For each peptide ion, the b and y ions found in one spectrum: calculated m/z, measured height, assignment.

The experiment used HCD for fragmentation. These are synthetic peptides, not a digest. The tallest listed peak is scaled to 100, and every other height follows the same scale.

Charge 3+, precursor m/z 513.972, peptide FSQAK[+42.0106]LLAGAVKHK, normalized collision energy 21
147.11	4	y1
235.11	23	b2
284.17	6	y2
320.20	5	y6++
355.72	6	y7++
359.20	1	b6++
363.17	2	b3
412.27	7	y3
415.74	6	b7++
434.20	4	b4
451.26	5	b8++
468.80	9	y9++
479.77	1	b9++
511.34	1	y4
553.86	15	y10++
582.37	2	y5
589.37	59	y11++
604.31	6	b5
639.39	18	y6
653.40	100	y12++
696.92	73	y13++
710.43	15	y7
717.39	14	b6
823.51	4	y8
830.48	4	b7
901.51	1	b8
1029.57	1	b10
1128.64	1	b11

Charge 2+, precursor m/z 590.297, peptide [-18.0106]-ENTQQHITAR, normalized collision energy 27
175.12	64	y1
246.16	20	y2
327.13	14	b3
347.20	100	y3
427.24	9	y7++
455.19	16	b4
460.29	54	y4
477.76	22	y8++
583.25	15	b5
597.35	83	y5
720.31	46	b6
725.41	33	y6
833.39	45	b7
934.44	13	b8

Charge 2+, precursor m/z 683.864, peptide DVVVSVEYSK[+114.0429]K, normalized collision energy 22
147.11	4	y1
215.10	32	b2
314.17	60	b3
389.25	4	y2
413.24	28	b4
476.28	9	y3
477.75	3	y7++
500.27	9	b5
527.28	13	y8++
576.82	37	y9++
599.34	2	b6
626.35	2	y10++
639.35	18	y4
728.38	5	b7
768.39	38	y5
867.46	22	y6
891.45	2	b8
954.49	100	y7
1053.56	59	y8
1152.63	13	y9
1220.62	3	b10

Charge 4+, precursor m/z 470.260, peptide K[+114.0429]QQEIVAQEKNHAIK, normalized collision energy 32
147.11	29	y1
186.11	5	b2++
260.20	17	y2
314.66	5	b4++
331.23	7	y3
346.86	6	y9+++
371.20	29	b2
379.88	6	y10+++
420.24	7	y7++
468.29	6	y4
484.27	18	y8++
499.26	34	b3
519.79	99	y9++
520.28	55	b8++
569.32	100	y10++
582.34	11	y5
625.86	37	y11++
628.30	53	b4
690.39	23	y12++
710.43	17	y6
741.39	20	b5
754.41	3	y13++
818.44	11	y14++
839.47	31	y7
840.46	14	b6
967.53	15	y8
1038.57	24	y9
1039.55	10	b8
1137.64	6	y10

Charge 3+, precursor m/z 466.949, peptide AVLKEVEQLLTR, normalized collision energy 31
171.11	38	b2
175.12	17	y1
195.13	2	y3++
251.67	2	y4++
276.17	35	y2
284.20	4	b3
389.25	100	y3
412.29	3	b4
502.33	72	y4
541.33	12	b5
558.32	28	y9++
614.87	40	y10++
630.39	40	y5
640.40	18	b6
664.40	2	y11++
759.44	18	y6
769.45	22	b7
858.50	19	y7
897.50	16	b8
987.55	43	y8
1010.59	2	b9
1115.64	1	y9

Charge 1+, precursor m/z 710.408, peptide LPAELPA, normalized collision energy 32
187.11	22	y2
211.14	10	b2
282.18	6	b3
300.19	5	y3
411.22	100	b4
524.31	23	b5

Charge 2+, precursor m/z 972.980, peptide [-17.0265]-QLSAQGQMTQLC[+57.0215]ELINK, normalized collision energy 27
147.11	17	y1
261.16	100	y2
312.16	33	b3
374.24	54	y3
383.19	46	b4
487.32	33	y4
511.25	51	b5
568.27	36	b6
616.37	25	y5
696.33	28	b7
776.40	65	y6
781.89	17	y13++
817.41	14	y14++
827.37	36	b8
889.48	40	y7
928.42	13	b9
1017.54	34	y8
1118.59	86	y9
1169.56	46	b11
1249.63	77	y10
1377.69	18	y11
1434.71	88	y12

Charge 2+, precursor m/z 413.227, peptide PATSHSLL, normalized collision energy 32
132.10	18	y1
169.10	27	b2
245.19	12	y2
247.62	78	b5++
270.14	4	b3
291.14	100	b6++
347.68	8	b7++
357.18	5	b4
469.28	14	y4
494.24	17	b5
556.31	5	y5
581.27	22	b6
657.36	11	y6
694.35	2	b7
728.39	23	y7

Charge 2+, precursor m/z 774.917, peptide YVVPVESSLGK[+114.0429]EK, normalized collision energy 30
147.11	2	y1
263.14	87	b2
276.16	1	y2
362.21	10	b3
459.26	1	b4
496.26	1	y8++
518.29	2	y3
545.79	2	y9++
575.31	12	y4
594.32	95	y10++
643.85	30	y11++
688.40	5	y5
774.40	8	b7
775.43	14	y6
862.46	19	y7
991.51	29	y8
1090.57	12	y9
1187.63	100	y10
1286.70	7	y11

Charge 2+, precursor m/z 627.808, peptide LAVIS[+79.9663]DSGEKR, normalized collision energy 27
175.12	38	y1
185.13	100	b2
284.20	85	b3
303.21	41	y2
486.21	19	y8++
535.75	48	y9++
571.27	80	y10++
576.31	36	y5
691.34	32	y6
858.34	68	y7
971.42	17	y8

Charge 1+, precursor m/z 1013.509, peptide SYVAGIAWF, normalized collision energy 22
251.10	2	b2
350.17	6	b3
352.17	11	y2
421.21	9	b4
423.20	5	y3
478.23	31	b5
536.29	5	y4
591.31	72	b6
593.31	9	y5
662.35	100	b7
664.35	21	y6
763.41	9	y7
848.43	69	b8

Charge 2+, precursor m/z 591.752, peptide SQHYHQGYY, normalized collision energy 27
182.08	34	y1
216.10	39	b2
345.14	24	y2
353.16	27	b3
391.17	19	b6++
402.17	7	y3
419.68	72	b7++
484.21	54	y7++
501.21	100	b8++
516.22	15	b4
530.22	12	y4
548.24	3	y8++
653.28	33	b5
667.28	23	y5
781.34	24	b6
830.35	29	y6
838.36	41	b7
967.41	63	y7
1001.42	22	b8

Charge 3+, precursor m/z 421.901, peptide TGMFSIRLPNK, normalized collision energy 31
131.08	32	y2++
147.11	21	y1
159.08	33	b2
261.16	8	y2
290.12	4	b3
358.21	25	y3
370.74	3	y6++
414.26	21	y7++
471.29	9	y4
487.79	75	y8++
553.31	22	y9++
581.82	44	y10++
627.39	22	y5
740.48	25	y6
827.51	100	y7
974.58	58	y8